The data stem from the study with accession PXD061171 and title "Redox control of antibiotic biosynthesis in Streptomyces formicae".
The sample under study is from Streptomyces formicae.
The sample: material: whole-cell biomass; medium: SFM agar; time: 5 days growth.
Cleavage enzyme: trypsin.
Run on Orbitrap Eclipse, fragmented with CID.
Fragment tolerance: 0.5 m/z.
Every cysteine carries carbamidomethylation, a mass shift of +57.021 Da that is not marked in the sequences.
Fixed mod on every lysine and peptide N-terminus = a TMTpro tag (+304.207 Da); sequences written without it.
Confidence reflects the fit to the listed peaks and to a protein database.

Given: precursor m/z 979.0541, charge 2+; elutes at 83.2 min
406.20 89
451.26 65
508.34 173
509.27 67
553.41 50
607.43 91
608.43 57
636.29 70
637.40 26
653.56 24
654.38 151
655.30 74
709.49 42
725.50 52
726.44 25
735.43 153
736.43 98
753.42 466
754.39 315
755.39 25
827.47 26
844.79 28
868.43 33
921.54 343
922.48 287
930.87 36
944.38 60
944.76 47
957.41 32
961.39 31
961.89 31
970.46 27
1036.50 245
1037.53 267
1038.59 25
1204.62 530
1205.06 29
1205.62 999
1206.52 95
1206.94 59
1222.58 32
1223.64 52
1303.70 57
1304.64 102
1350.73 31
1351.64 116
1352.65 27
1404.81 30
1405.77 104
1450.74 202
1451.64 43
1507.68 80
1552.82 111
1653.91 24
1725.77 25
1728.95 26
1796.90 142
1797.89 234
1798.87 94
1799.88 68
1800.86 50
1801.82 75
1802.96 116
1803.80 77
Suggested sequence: TFTVPADWQVGK, probability 99%
Modified residues: only the fixed ones
Intensity explained: 54%
Bond coverage: 8 of 11
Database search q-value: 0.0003
Observed mass: 1956.094 Da
Order not fixed by the main ion series: P5-W8
Annotation:
406.20,b1
451.26,y1
508.34,y2
509.27,y2 13C
553.41,b2
607.43,y3
636.29,b3-H2O
637.40,b3-H2O 13C
654.38,b3
655.30,b3 13C
725.50,a4
735.43,y4 or b4-H2O
753.42,b4
921.54,y5 or b6
1036.50,b7 or y6
1204.62,y8
1205.62,b8-NH3
1206.52,b8-NH3 13C
1222.58,b8
1303.70,y9
1350.73,b9
1404.81,y10